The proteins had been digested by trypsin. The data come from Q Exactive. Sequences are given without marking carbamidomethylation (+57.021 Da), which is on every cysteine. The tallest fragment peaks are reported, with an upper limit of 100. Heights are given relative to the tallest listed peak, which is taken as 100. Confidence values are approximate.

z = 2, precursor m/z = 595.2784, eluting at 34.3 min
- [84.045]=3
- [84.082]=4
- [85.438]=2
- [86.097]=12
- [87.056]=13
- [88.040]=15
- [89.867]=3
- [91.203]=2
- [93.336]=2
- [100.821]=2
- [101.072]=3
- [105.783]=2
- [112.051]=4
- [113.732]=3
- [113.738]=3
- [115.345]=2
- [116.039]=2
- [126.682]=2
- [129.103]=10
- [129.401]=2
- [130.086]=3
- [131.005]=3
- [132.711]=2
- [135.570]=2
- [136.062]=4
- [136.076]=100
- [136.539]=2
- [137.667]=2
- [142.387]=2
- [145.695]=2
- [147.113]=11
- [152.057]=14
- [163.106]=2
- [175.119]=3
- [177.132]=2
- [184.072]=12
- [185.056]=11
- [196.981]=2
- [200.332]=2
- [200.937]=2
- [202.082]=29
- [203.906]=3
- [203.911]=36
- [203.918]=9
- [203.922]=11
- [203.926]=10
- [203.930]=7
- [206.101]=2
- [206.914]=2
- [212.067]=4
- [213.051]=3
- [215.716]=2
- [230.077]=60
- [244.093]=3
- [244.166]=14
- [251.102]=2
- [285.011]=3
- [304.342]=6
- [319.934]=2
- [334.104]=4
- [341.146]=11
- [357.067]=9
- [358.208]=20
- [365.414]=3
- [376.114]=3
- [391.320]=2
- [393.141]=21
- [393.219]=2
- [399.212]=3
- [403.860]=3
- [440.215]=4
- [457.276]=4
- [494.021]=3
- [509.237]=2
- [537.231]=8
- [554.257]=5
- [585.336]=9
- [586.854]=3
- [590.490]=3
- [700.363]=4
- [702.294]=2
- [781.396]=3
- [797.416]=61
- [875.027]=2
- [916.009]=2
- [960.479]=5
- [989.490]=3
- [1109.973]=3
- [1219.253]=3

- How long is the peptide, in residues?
  The peptide is 10 residues long.

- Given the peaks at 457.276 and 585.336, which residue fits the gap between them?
  The gap is 128.060, which matches glutamine (Q), residue mass 128.059.

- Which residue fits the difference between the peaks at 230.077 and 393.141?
  A residue mass of 163.063, that of tyrosine (Y), matches the observed gap of 163.064.

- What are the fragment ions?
  147.113: y1
244.166: y2
358.208: y3
457.276: y4
585.336: y5
700.363: y6
797.416: y7
399.212: y7++
960.479: y8
230.077: b2
393.141: b3
129.103: y1-H2O
130.086: y1-NH3
212.067: b2-H2O
213.051: b2-NH3
376.114: b3-NH3
87.056: a1
202.082: a2
244.093: int DQ
341.146: int PDQ
440.215: int PDQV
554.257: int PDQVN
84.045: immonium Q-NH3
84.082: immonium K-NH3
88.040: immonium D
101.072: immonium Q
136.076: immonium Y

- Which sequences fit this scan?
  NDYPDQVNPK 0.99

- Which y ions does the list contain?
  y1, y2, y3, y4, y5, y6, y7 and y8.

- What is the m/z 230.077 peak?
  The peak at m/z 230.077 belongs to b2, i.e. the first 2 residues (ND), charge 1+.

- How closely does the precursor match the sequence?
  +0.9 ppm, based on a calculated m/z of 595.2778.

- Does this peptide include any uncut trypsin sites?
  No site was missed.